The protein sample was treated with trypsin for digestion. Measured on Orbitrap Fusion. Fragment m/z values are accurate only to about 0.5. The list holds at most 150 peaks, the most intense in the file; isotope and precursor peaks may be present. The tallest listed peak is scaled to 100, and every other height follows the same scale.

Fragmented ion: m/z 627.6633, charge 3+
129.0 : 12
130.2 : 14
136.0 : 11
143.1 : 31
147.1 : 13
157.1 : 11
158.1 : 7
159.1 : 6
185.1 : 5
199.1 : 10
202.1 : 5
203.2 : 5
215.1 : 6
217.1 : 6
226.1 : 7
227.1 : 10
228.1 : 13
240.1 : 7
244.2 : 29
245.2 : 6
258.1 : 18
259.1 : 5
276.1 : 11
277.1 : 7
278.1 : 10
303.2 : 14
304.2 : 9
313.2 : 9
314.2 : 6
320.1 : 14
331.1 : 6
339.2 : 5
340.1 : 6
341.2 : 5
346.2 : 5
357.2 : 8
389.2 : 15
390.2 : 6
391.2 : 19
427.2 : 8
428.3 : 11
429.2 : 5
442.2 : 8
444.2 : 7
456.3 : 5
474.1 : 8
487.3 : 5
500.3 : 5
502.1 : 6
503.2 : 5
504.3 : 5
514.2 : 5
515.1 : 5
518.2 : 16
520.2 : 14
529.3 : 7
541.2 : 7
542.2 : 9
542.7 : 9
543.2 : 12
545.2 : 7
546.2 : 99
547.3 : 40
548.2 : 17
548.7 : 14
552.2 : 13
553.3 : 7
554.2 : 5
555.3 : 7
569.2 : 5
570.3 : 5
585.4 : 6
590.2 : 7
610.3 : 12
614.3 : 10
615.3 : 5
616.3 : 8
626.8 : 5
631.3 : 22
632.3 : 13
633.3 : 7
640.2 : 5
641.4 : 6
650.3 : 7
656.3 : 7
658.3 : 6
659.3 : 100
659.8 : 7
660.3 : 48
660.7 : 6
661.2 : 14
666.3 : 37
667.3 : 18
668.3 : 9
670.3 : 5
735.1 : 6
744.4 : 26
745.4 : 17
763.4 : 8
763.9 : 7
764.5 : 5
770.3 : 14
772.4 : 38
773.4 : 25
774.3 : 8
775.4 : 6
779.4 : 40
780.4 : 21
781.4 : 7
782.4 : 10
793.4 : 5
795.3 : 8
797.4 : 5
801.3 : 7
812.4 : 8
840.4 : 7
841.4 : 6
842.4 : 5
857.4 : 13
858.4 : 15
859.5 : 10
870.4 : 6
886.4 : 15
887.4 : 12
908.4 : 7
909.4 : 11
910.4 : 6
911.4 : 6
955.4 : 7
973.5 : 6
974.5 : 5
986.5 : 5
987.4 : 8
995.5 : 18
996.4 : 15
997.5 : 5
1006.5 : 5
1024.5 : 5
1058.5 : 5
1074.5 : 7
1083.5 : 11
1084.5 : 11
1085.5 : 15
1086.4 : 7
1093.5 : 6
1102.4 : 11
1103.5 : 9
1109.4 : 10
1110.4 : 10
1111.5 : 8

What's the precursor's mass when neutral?
It is 1879.968 Da, since (m/z − 1.00728) × 3 gives that value.

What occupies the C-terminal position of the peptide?
Lysine, symbol K.

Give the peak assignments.
y1+ at 147.1, y2+ at 276.1, y3+ at 389.2, y4+ at 552.2, y5+ at 666.3, y6+ at 779.4, y7+ at 908.4, y8+ at 995.5, y9+ at 1109.4, y9++ at 555.3, b2+ at 320.1, b4+ at 546.2, b5+ at 659.3, b6+ at 772.4, b7+ at 886.4, b8+ at 973.5, b8++ at 487.3, b9+ at 1102.4, y1-H2O+ at 129.0, y2-H2O+ at 258.1, b5-H2O+ at 641.4, b9-H2O++ at 542.7, a4+ at 518.2, a5+ at 631.3, a6+ at 744.4, Imm-Y at 136.0, b4+ 13C at 547.3, y5+ 13C at 667.3, y6+ 13C at 780.4, b9+ 13C at 1103.5

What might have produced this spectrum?
YRPEIINSEINYLEK
Confidence: near certain, 99%
Other contenders: none

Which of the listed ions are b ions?
b2, b4, b5, b6, b7, b8 and b9.

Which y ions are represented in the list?
y1, y2, y3, y4, y5, y6, y7, y8 and y9.

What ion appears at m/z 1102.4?
Peak m/z 1102.4 -> b9+: the first 9 residues (YRPEIINSE), charge 1+.

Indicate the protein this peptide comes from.
C-methyltransferase (Tery_2265, Q112T1), residues 388 to 402.